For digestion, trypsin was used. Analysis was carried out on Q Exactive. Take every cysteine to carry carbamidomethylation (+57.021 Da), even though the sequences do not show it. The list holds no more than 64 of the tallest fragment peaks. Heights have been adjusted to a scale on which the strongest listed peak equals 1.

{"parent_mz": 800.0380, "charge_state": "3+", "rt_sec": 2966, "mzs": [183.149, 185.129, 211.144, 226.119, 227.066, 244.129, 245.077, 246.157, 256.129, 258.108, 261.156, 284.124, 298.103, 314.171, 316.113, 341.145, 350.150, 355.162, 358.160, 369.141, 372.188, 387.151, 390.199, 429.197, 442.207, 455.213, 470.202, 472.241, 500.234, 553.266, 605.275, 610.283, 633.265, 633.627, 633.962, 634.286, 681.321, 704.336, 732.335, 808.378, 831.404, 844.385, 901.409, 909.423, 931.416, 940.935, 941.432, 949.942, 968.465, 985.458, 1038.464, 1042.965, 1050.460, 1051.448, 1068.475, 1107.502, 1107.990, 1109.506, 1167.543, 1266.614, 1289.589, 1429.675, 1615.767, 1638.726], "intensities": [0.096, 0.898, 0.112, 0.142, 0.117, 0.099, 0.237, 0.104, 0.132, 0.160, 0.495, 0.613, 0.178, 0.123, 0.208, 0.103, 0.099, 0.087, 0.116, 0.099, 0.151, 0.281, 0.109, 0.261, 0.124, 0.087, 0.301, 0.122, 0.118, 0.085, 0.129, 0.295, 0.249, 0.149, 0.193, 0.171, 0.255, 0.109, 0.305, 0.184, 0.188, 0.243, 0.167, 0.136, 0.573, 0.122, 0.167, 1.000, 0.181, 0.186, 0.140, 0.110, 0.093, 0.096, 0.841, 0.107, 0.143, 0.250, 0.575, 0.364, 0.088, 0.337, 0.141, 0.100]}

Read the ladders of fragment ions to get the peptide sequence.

The precursor at m/z 800.0380 with charge 3+ has a neutral mass of 2397.092 Da.

Beginning at water plus a proton (19.018), read the y ions from the C-terminus:
y2 261.156: +242.138 = tentatively E + L/I, or K + N, order unknown
y3 390.199: +129.043 = E
y4 553.266: +163.067 = Y
y5 610.283: +57.017 = G
y6 681.321: +71.038 = A
y7 844.385: +163.064 = Y
y8 931.416: +87.031 = S
y9 1068.475: +137.059 = H
y10 1167.543: +99.068 = V
y11 1266.614: +99.071 = V
y12 1429.675: +163.061 = Y
y13 1615.767: +186.092 = W
MH+ - last y ion: 782.33 = a stretch that the mass alone does not identify

b ladder (N-terminus first), start = proton (1.007):
b2 185.129: +184.122 = tentatively A + L/I, order unknown
b3 314.171: +129.042 = E
b4 429.197: +115.026 = D
b5 500.234: +71.037 = A

b 500.234 plus y 1615.767 differs from the neutral mass plus two protons by 283.11 = a stretch that the mass alone does not identify

Combined: [gap 184.122]EDA[gap 283.11]WYVVHSYAGYE[gap 242.138]. These steps give only the mass of each gap.

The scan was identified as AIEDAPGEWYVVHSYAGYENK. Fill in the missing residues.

The gap of 184.122 is AI, calculated 184.121.
The gap of 283.11 is PGE, calculated 283.117.
The gap of 242.138 is NK, calculated 242.138.
Peptide mass: 2397.091 Da (calculated).

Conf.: 0.99
Matched peaks: 185.13 b2; 226.12 internal APG; 227.07 internal ED-H2O; 244.13 y2-NH3; 245.08 internal ED; 261.16 y2; 284.12 internal DAP; 298.10 internal EDA-H2O; 314.17 b3; 316.11 internal EDA; 341.15 internal DAPG; 350.15 internal WY; 355.16 internal APGE; 358.16 internal IED; 372.19 y3-H2O; 390.20 y3; 429.20 b4; 470.20 internal PGEW; 472.24 a5; 500.23 b5; 553.27 y4; 610.28 y5; 633.27 internal PGEWY; 681.32 y6; 732.34 internal PGEWYV; 808.38 y13++; 844.39 y7; 901.41 y15++; 931.42 y8; 940.94 y16-H2O++; 941.43 y16-NH3++; 949.94 y16++; 985.46 y17++; 1042.97 y18++; 1050.46 y9-H2O; 1051.45 y9-NH3; 1068.48 y9; 1107.50 y19++; 1167.54 y10; 1266.61 y11; 1429.68 y12; 1615.77 y13